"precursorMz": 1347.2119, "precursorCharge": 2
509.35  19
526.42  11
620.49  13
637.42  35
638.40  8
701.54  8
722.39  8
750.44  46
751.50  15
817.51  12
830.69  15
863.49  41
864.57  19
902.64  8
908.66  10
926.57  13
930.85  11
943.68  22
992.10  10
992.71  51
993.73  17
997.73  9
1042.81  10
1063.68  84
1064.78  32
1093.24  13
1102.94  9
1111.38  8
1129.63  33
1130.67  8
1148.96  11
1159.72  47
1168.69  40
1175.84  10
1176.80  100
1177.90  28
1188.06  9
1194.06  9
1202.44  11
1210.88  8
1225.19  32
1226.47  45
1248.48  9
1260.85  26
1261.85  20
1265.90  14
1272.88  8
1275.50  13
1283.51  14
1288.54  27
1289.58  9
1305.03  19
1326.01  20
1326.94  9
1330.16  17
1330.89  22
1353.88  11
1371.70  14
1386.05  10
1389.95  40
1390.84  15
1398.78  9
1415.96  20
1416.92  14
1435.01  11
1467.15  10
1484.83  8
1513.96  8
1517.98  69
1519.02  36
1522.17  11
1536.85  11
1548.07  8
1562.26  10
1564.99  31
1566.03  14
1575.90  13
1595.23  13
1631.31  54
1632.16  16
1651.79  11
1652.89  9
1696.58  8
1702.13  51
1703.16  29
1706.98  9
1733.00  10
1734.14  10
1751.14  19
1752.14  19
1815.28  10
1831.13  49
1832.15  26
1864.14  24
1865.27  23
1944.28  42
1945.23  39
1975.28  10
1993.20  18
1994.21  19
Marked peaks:
y6+: 701.54
y7+: 830.69
y8+: 943.68
y9+: 1042.81
y10+: 1129.63
y11+: 1260.85
y12+: 1389.95
y13+: 1517.98
y15+: 1702.13
y16+: 1831.13
y17+: 1944.28
y19++: 1093.24
y21++: 1226.47
y22++: 1283.51
b4+: 509.35
b5+: 637.42
b6+: 750.44
b7+: 863.49
b8+: 992.71
b9+: 1063.68
b10+: 1176.80
b13+: 1564.99
b15+: 1751.14
b16+: 1864.14
b17+: 1993.20
b5-NH3+: 620.49
b10-NH3+: 1159.72
b12-H2O+: 1415.96
b15-H2O+: 1733.00
a6+: 722.39
b5+ isotope: 638.40
b6+ isotope: 751.50
b7+ isotope: 864.57
b8+ isotope: 993.73
b9+ isotope: 1064.78
y10+ isotope: 1130.67
b10+ isotope: 1177.90
y11+ isotope: 1261.85
y12+ isotope: 1390.84
y13+ isotope: 1519.02
b13+ isotope: 1566.03
y15+ isotope: 1703.16
b15-H2O+ isotope: 1734.14
b15+ isotope: 1752.14
y16+ isotope: 1832.15
b16+ isotope: 1865.27
y17+ isotope: 1945.23
b17+ isotope: 1994.21
Peptide matches:
#1 (+57.02)-ANHEQIIEAIKEMSVLELNDLVK [0.30]
#2 ANH(+57.02)EQIIEAIKEMSVLELNDLVK [0.25]
#3 ANHE(+57.02)QIIEAIKEMSVLELNDLVK [0.05]
#4 something else [0.40]
Neutral mass: 2692.409 Da

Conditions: Origin (species): Staphylococcus aureus subsp. aureus str. Newman. Sample details: strain: Newman; material: cells; medium: chemically defined medium without methionine; treatment: methionine addition after methionine deprivation; dose: 10 mM methionine; time: 60 min after methionine addition; method: Orbitrap Elite, label-free. For digestion, trypsin was used. Acquired with CID fragmentation. Fragment masses are of low resolution, good to about 0.5 m/z.